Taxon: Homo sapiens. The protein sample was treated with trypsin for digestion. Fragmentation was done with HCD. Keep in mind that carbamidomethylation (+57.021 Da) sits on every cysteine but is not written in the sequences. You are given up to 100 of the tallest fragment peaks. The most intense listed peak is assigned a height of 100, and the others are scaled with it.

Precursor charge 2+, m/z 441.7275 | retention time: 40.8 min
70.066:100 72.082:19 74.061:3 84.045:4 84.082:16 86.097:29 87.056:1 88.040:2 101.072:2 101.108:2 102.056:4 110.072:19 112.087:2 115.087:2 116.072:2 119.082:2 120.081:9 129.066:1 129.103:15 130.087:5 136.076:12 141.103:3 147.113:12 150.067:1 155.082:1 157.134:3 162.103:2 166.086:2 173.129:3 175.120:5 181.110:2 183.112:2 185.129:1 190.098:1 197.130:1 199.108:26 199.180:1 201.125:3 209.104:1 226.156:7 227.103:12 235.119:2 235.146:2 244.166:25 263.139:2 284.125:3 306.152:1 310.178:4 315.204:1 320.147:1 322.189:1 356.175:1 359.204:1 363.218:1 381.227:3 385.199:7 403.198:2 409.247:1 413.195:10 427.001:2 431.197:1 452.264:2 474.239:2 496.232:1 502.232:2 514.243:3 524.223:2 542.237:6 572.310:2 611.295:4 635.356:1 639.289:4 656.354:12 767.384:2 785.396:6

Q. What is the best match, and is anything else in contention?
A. PEGFAHPK
Confidence in the match: 99%

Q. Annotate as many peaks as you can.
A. [(70.066, "immonium P"), (199.108, "a2"), (244.166, "y2"), (110.072, "immonium H"), (84.082, "immonium K-NH3"), (129.103, "y1-H2O"), (147.113, "y1"), (227.103, "b2"), (656.354, "y6"), (413.195, "int(GFAH)"), (120.081, "immonium F"), (226.156, "y2-H2O"), (785.396, "y7"), (130.087, "y1-NH3"), (84.045, "immonium E-H2O"), (611.295, "a6"), (102.056, "immonium E"), (639.289, "b6"), (284.125, "b3"), (381.227, "y3"), (101.108, "immonium K"), (235.119, "int(HP)"), (767.384, "y7-H2O"), (403.198, "a4"), (502.232, "b5"), (181.110, "int(AH-CO)"), (474.239, "a5"), (452.264, "y4"), (320.147, "b6 2+"), (209.104, "int(AH)"), (431.197, "b4"), (356.175, "int(FAH)"), (363.218, "y3-H2O")]

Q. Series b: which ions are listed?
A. b2, b3, b4, b5 and b6.

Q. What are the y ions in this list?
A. y1, y2, y3, y4, y6 and y7.

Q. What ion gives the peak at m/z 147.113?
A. The ion at m/z 147.113 is y1, corresponding to the last residue (K), charge 1+.

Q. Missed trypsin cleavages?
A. It has none.